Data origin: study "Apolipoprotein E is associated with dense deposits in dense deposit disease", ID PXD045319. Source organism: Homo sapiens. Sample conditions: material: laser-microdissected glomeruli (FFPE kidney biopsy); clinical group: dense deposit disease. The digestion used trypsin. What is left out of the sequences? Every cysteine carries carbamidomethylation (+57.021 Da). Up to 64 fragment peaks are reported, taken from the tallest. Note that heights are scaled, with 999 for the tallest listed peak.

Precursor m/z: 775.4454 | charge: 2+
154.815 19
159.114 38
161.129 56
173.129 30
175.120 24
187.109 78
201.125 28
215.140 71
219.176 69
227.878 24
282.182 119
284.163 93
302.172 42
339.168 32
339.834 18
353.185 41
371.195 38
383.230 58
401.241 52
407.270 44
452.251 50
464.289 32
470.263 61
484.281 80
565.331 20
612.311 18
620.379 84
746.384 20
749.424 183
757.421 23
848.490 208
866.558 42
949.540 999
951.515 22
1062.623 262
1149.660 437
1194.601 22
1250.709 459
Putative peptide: unknown
Measured neutral mass: 1548.876 Da